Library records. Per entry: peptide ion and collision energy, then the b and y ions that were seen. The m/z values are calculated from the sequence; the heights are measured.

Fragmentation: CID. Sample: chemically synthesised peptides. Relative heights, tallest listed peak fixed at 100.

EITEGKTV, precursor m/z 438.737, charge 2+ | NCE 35
BEGIN PEAKS
* 219.134,18.0 "y2"
* 243.134,15.0 "b2"
* 317.674,79.0 "y6^2+"
* 344.182,3.0 "b3"
* 347.229,18.0 "y3"
* 380.198,2.0 "b7^2+"
* 404.250,100.0 "y4"
* 473.224,3.0 "b4"
* 530.246,2.0 "b5"
* 533.293,36.0 "y5"
* 634.341,58.0 "y6"
* 658.341,5.0 "b6"
* 759.388,6.0 "b7"
END PEAKS

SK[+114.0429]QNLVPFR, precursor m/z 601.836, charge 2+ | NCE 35
BEGIN PEAKS
* 175.119,1.0 "y1"
* 322.187,1.0 "y2"
* 330.177,3.0 "b2"
* 419.240,100.0 "y3"
* 441.246,1.0 "b7^2+"
* 458.236,5.0 "b3"
* 518.309,21.0 "y4"
* 558.320,3.0 "y8^2+"
* 572.279,3.0 "b4"
* 631.393,3.0 "y5"
* 685.363,11.0 "b5"
* 745.436,7.0 "y6"
* 784.431,61.0 "b6"
* 873.494,13.0 "y7"
* 1028.552,3.0 "b8"
END PEAKS

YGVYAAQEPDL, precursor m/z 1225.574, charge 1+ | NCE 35
BEGIN PEAKS
* 554.261,4.0 "b5"
* 601.283,5.0 "y5"
* 625.298,5.0 "b6"
* 672.320,4.0 "y6"
* 743.357,5.0 "y7"
* 753.357,14.0 "b7"
* 882.399,100.0 "b8"
* 906.420,7.0 "y8"
* 979.452,3.0 "b9"
* 1094.479,9.0 "b10"
END PEAKS

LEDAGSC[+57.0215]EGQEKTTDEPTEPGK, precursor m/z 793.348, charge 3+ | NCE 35
BEGIN PEAKS
* 243.134,3.0 "b2"
* 301.187,5.0 "y3"
* 358.161,4.0 "b3"
* 429.198,2.0 "b4"
* 601.799,4.0 "y11^2+"
* 628.330,7.0 "y6"
* 666.320,2.0 "y12^2+"
* 703.299,2.0 "b13^2+"
* 730.349,1.0 "y13^2+"
* 733.282,1.0 "b7"
* 753.822,2.0 "b14^2+"
* 757.373,7.0 "y7"
* 758.860,8.0 "y14^2+"
* 811.336,3.0 "b15^2+"
* 823.381,3.0 "y15^2+"
* 862.325,2.0 "b8"
* 872.400,6.0 "y8"
* 875.857,4.0 "b16^2+"
* 903.397,10.0 "y16^2+"
* 946.913,15.0 "y17^2+"
* 973.447,4.0 "y9"
* 974.907,2.0 "b18^2+"
* 975.423,46.0 "y18^2+"
* 1010.942,21.0 "y19^2+"
* 1039.429,10.0 "b19^2+"
* 1068.455,100.0 "y20^2+"
* 1074.495,3.0 "y10"
* 1132.977,7.0 "y21^2+"
* 1176.447,2.0 "b11"
END PEAKS

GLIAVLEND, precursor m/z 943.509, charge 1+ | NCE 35
BEGIN PEAKS
* 284.197,2.0 "b3"
* 355.234,7.0 "b4"
* 377.130,1.0 "y3"
* 454.302,38.0 "b5"
* 490.214,8.0 "y4"
* 567.386,52.0 "b6"
* 589.283,14.0 "y5"
* 660.320,20.0 "y6"
* 696.429,81.0 "b7"
* 773.404,11.0 "y7"
* 810.472,100.0 "b8"
* 886.488,11.0 "y8"
END PEAKS

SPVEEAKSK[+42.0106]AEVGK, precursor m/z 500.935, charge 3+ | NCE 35
BEGIN PEAKS
* 185.092,6.0 "b2"
* 204.134,2.0 "y2"
* 284.160,7.0 "b3"
* 303.203,6.0 "y3"
* 371.193,1.0 "b7^2+"
* 380.714,4.0 "y7^2+"
* 413.203,6.0 "b4"
* 414.709,2.0 "b8^2+"
* 432.245,1.0 "y4"
* 444.761,5.0 "y8^2+"
* 480.280,27.0 "y9^2+"
* 542.246,5.0 "b5"
* 544.801,30.0 "y10^2+"
* 599.801,3.0 "b11^2+"
* 609.322,49.0 "y11^2+"
* 613.283,3.0 "b6"
* 649.335,3.0 "b12^2+"
* 658.856,100.0 "y12^2+"
* 673.388,2.0 "y6"
* 677.846,2.0 "b13^2+"
* 707.383,7.0 "y13^2+"
* 741.378,2.0 "b7"
* 760.420,5.0 "y7"
END PEAKS